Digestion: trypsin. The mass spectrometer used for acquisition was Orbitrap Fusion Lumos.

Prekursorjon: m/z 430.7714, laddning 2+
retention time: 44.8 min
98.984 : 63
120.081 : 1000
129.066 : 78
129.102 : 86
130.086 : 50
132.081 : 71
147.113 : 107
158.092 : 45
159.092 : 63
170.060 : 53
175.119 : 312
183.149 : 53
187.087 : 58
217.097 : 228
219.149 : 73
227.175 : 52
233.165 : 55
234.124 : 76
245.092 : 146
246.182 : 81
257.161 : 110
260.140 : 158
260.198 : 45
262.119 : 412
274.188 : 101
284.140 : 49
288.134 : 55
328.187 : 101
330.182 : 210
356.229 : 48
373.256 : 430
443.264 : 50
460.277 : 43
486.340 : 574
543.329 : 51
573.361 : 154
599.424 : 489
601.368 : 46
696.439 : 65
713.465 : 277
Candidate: FNILVVR 0.99
Modifications: none
Chemical formula: C41H69N11O9
Monoisotopic mass: 859.5280 Da
Mass error: +0.3 ppm
Explained intensity: 67%
Bond coverage: 6 of 6
Observed mass: 859.528 Da
Order not fixed by the main ion series: none
Peaks accounted for:
98.984 : 63 unknown
120.081 : 1000 imm F
129.066 : 78 unknown
129.102 : 86 unknown
130.086 : 50 unknown
132.081 : 71 unknown
147.113 : 107 unknown
158.092 : 45 y1-NH3
159.092 : 63 unknown
170.060 : 53 unknown
175.119 : 312 y1
183.149 : 53 unknown
187.087 : 58 unknown
217.097 : 228 unknown
219.149 : 73 unknown
227.175 : 52 int. IL
233.165 : 55 unknown
234.124 : 76 a2
245.092 : 146 b2-NH3
246.182 : 81 unknown
257.161 : 110 y2-NH3
260.140 : 158 unknown
260.198 : 45 unknown
262.119 : 412 b2
274.188 : 101 y2
284.140 : 49 unknown
288.134 : 55 unknown
328.187 : 101 unknown
330.182 : 210 unknown
356.229 : 48 y3-NH3
373.256 : 430 y3
443.264 : 50 unknown
460.277 : 43 unknown
486.340 : 574 y4
543.329 : 51 unknown
573.361 : 154 unknown
599.424 : 489 y5
601.368 : 46 unknown
696.439 : 65 y6-NH3
713.465 : 277 y6